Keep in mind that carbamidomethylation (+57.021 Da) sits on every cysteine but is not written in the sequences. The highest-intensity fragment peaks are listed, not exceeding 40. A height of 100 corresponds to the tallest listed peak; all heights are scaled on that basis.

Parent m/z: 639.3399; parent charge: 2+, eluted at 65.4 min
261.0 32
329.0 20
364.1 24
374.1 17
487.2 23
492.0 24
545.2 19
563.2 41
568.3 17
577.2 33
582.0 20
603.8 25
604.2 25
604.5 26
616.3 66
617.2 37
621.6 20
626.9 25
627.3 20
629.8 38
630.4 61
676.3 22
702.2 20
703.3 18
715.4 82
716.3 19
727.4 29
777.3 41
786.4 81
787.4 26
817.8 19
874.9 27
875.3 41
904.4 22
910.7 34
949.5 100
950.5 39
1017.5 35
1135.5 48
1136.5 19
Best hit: AAGEYAVELLGGK (0.99)
Chemical formula: C57H92N14O19; Precursor error: -0.8 ppm; Matched intensity: 61%; Bonds covered: 9 of 12; Protein match: Substrate-binding domain-containing protein (HFO42_17710, A0AAJ1A9R9); Protein positions: 145-157; Precursor neutral mass: 1276.665 Da
Ions assigned:
949.5	y9
715.4	y7
786.4	y8
616.3	y6
630.4	parent-H2O²⁺
1135.5	y11
563.2	b6
950.5	y9 13C
1017.5	b10
261.0	y3
787.4	y8 13C
603.8	y12²⁺
492.0	b5
487.2	y5
904.4	b9
329.0	b4
545.2	b6-H2O
1136.5	y11 13C
716.3	y7 13C
374.1	y4
568.3	y11²⁺

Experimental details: The analysed material came from Rhizobium cf. leguminosarum. Sample conditions: material: whole cell lysate; treatment: sulfoquinovose. The digest was prepared with trypsin. Data were collected with CID fragmentation on LTQ Orbitrap Elite. Expect fragment mass errors of up to 0.5 m/z.